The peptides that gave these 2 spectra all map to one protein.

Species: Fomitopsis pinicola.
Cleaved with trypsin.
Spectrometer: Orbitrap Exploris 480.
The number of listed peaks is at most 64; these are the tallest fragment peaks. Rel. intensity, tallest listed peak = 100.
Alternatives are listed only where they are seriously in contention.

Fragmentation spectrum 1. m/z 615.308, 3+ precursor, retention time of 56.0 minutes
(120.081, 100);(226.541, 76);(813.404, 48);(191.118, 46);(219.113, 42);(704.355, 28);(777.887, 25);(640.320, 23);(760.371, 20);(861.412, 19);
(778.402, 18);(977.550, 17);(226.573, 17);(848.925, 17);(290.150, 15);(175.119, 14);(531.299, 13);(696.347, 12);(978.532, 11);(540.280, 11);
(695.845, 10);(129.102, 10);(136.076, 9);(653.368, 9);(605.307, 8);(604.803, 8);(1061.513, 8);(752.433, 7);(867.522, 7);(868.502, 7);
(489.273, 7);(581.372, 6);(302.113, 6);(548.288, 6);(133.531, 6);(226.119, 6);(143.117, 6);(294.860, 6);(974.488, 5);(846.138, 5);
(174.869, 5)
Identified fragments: 175.119 [y1], 531.299 [y4], 604.803 [y10++], 640.320 [y11++], 704.355 [y12++], 777.887 [y13++], 813.404 [y14++], 848.925 [y15++], 219.113 [b2], 290.150 [b3], 695.845 [y12-NH3++], 191.118 [a2], 120.081 [F immonium], 136.076 [Y immonium], 605.307 [y10++ isotope], 696.347 [y12-NH3++ isotope]
Top candidate: FAAFQANLATYDEARR - confident

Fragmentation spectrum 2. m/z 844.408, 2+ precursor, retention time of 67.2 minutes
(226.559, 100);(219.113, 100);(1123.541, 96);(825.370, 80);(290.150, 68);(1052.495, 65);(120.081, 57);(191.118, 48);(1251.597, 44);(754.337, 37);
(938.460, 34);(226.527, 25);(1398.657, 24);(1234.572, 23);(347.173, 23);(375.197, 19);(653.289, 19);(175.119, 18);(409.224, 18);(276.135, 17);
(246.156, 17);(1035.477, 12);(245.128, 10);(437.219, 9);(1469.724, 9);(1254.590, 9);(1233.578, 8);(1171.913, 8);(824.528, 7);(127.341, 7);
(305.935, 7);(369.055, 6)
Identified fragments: 175.119 [y1], 246.156 [y2], 375.197 [y3], 653.289 [y5], 754.337 [y6], 825.370 [y7], 938.460 [y8], 1052.495 [y9], 1123.541 [y10], 1251.597 [y11], 1398.657 [y12], 219.113 [b2], 290.150 [b3], 437.219 [b4], 1035.477 [y9-NH3], 1233.578 [y11-H2O], 1234.572 [y11-NH3], 191.118 [a2], 409.224 [a4], 276.135 [internal FQ], 347.173 [internal AFQ], 120.081 [F immonium]
Top candidate: FAAFQANLATYDEAR - confident

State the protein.
NAD-binding protein (FOMPIDRAFT_158748, S8DZD4, Fomitopsis schrenkii).

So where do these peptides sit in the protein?
FAAFQANLATYDEAR (108-122), FAAFQANLATYDEARR (108-123).

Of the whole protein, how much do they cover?
5% of the protein: 16 of 320 residues.